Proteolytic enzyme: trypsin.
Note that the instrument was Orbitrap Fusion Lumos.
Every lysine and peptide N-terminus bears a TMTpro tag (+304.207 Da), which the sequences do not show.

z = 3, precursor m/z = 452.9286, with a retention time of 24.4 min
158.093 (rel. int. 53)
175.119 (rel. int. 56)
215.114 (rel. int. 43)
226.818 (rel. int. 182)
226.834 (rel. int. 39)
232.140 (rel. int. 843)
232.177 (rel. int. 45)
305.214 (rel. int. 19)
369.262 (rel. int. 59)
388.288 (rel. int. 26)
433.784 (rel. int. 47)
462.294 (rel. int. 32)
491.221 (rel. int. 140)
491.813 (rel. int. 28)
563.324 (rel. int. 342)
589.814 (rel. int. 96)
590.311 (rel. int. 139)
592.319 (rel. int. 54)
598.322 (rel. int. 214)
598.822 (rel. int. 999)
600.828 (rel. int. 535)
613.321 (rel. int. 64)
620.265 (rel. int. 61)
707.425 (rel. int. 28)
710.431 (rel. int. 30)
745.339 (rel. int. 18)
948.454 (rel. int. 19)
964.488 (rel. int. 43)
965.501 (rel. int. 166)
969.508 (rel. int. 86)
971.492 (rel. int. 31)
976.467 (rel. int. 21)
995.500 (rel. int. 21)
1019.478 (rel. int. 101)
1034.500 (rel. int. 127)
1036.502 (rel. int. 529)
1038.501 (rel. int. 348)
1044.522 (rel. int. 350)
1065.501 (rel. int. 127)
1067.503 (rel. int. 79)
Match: KEGSDGR
Confidence: 98%
Formula: C44[13C]14H99N13[15N]4O19
Precursor error: -1.1 ppm
Residues whose order the peaks leave open: S4-D5
Assigned peaks:
158.093 (rel. int. 53) "y1-NH3+"
175.119 (rel. int. 56) "y1+"
215.114 (rel. int. 43) "y2-NH3+"
226.818 (rel. int. 182) "none"
226.834 (rel. int. 39) "none"
232.140 (rel. int. 843) "y2+"
232.177 (rel. int. 45) "none"
305.214 (rel. int. 19) "whole tag"
369.262 (rel. int. 59) "b1++"
388.288 (rel. int. 26) "none"
433.784 (rel. int. 47) "b2++"
462.294 (rel. int. 32) "b3++"
491.221 (rel. int. 140) "y5+"
491.813 (rel. int. 28) "none"
563.324 (rel. int. 342) "b5++"
589.814 (rel. int. 96) "none"
590.311 (rel. int. 139) "none"
592.319 (rel. int. 54) "none"
598.322 (rel. int. 214) "none"
598.822 (rel. int. 999) "none"
600.828 (rel. int. 535) "none"
613.321 (rel. int. 64) "none"
620.265 (rel. int. 61) "y6+"
707.425 (rel. int. 28) "none"
710.431 (rel. int. 30) "none"
745.339 (rel. int. 18) "none"
948.454 (rel. int. 19) "none"
964.488 (rel. int. 43) "none"
965.501 (rel. int. 166) "none"
969.508 (rel. int. 86) "none"
971.492 (rel. int. 31) "none"
976.467 (rel. int. 21) "none"
995.500 (rel. int. 21) "none"
1019.478 (rel. int. 101) "none"
1034.500 (rel. int. 127) "none"
1036.502 (rel. int. 529) "none"
1038.501 (rel. int. 348) "none"
1044.522 (rel. int. 350) "none"
1065.501 (rel. int. 127) "none"
1067.503 (rel. int. 79) "none"